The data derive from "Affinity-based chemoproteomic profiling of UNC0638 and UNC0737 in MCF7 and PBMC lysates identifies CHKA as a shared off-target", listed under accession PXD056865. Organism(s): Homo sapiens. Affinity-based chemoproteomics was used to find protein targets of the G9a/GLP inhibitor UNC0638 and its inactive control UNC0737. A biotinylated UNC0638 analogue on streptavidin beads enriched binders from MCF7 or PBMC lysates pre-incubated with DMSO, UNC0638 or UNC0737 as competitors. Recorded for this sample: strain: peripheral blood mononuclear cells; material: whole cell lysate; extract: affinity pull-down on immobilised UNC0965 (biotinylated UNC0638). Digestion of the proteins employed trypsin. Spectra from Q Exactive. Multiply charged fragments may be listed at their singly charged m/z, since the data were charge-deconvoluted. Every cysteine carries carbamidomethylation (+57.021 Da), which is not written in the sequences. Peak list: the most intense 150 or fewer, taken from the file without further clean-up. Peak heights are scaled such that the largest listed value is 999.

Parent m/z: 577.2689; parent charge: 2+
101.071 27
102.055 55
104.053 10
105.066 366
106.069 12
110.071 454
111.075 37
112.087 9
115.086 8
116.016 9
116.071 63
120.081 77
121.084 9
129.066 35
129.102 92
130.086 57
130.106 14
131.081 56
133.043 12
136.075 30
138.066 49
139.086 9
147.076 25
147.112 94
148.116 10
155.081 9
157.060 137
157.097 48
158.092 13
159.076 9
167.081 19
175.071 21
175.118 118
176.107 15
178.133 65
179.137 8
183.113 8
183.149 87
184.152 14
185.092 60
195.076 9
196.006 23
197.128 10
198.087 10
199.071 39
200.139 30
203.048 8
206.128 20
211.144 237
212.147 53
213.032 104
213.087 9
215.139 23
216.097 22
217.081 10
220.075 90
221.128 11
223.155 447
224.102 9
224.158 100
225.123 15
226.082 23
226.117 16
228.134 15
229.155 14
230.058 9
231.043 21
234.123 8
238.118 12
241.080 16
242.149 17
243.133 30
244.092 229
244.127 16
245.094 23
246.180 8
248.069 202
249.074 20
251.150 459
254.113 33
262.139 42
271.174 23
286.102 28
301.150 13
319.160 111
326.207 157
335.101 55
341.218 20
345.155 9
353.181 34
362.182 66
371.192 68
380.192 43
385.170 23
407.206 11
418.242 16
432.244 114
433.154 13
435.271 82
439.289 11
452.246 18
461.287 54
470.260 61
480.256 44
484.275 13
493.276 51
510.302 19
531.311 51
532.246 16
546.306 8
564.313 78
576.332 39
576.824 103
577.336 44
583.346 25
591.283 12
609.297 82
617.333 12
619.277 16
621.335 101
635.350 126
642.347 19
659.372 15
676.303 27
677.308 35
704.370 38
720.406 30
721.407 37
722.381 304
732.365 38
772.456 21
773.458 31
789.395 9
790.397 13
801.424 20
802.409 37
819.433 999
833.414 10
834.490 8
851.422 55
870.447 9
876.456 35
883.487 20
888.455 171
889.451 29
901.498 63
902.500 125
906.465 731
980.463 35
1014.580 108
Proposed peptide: SCSPSAEFLR (confidence 99%)
Precursor mass error: -0.1 ppm | Explained intensity: 35% | Bonds covered: 7 of 9 | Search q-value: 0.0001 | Protein match: Tyrosine-protein kinase JAK3 (JAK3, P52333) | Position in protein: 1027-1036 | Species: Homo sapiens | Measured neutral mass: 1152.523 Da
Fragment ions: 102.055 -> imm. E | 112.087 -> imm. R-NH3 | 120.081 -> imm. F | 121.084 -> imm. F 13C | 133.043 -> imm. C(cam) | 158.092 -> y1-NH3 | 175.118 -> y1 | 220.075 -> a2 | 230.058 -> b2-H2O | 248.069 -> b2 | 249.074 -> b2 13C | 271.174 -> y2-NH3 | 335.101 -> b3 | 353.181 -> y6-NH3++ | 385.170 -> int PSAE | 418.242 -> y3-NH3 | 435.271 -> y3 | 546.306 -> y4-H2O | 564.313 -> y4 | 617.333 -> y5-H2O | 635.350 -> y5 | 704.370 -> y6-H2O | 722.381 -> y6 | 801.424 -> y7-H2O | 802.409 -> y7-NH3 | 819.433 -> y7 | 888.455 -> y8-H2O | 889.451 -> y8-H2O 13C | 906.465 -> y8